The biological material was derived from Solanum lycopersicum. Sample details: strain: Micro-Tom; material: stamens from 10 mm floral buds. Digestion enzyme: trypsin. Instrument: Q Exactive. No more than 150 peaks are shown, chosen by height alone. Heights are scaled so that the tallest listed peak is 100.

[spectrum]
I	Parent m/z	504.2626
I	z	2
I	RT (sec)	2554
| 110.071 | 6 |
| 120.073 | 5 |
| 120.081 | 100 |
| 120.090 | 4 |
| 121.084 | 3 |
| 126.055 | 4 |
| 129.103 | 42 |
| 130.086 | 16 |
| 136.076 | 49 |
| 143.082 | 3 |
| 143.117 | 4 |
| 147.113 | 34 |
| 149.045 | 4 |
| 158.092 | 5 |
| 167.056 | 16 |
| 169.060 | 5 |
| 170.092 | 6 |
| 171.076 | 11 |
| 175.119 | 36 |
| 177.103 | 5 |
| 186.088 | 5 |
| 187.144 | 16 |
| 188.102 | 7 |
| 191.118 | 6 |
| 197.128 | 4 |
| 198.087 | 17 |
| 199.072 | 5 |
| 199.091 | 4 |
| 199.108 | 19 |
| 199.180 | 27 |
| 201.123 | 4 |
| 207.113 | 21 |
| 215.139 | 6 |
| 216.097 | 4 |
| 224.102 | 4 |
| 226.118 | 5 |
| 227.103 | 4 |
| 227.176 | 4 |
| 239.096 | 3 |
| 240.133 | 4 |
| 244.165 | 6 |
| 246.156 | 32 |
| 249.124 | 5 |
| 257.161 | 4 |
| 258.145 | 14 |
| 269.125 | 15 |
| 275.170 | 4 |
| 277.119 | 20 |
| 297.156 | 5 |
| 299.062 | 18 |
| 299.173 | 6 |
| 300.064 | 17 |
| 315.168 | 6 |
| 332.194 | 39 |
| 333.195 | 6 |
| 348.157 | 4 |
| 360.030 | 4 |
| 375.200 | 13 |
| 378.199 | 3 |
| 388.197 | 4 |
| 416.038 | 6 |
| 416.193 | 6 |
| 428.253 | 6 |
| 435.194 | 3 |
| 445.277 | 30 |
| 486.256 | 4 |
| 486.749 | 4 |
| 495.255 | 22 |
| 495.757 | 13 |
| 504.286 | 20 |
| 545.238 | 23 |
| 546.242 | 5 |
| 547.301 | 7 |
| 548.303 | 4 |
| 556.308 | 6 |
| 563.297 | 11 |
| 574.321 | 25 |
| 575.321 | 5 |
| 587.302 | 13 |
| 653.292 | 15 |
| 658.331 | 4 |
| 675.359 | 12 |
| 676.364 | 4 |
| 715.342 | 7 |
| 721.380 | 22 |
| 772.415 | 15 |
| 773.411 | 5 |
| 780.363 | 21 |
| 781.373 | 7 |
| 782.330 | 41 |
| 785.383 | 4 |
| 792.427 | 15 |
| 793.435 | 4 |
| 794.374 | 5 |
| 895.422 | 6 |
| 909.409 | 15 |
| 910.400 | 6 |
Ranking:
1. QSAFEIGQK (99%)
Elemental formula: C44H70N12O15 | Precursor error: +2.3 ppm | Bonds covered: 6 of 8 | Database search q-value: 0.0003 | Residues whose order the peaks leave open: Q1-S2, A3-F4
Matched peaks:
mz,ion
147.113,y_1
275.170,y_2
332.194,y_3
445.277,y_4
574.321,y_5
792.427,y_7
216.097,b_2
129.103,y_1-H2O
130.086,y_1-NH3
257.161,y_2-H2O
258.145,y_2-NH3
315.168,y_3-NH3
428.253,y_4-NH3
556.308,y_5-H2O
198.087,b_2-H2O
199.072,b_2-NH3
269.125,b_3-H2O
416.193,b_4-H2O
545.238,b_5-H2O
715.342,b_7-H2O
188.102,a_2
495.255,parent-H2O^2+
158.092,int. GQ-CO
186.088,int. GQ
249.124,int. FE-CO
277.119,int. FE
299.173,int. IGQ
348.157,int. AFE
120.081,Imm-F
121.084,Imm-F isotope
199.091,b_2-H2O isotope
333.195,y_3 isotope
495.757,parent-H2O^2+ isotope
546.242,b_5-H2O isotope
575.321,y_5 isotope
793.435,y_7 isotope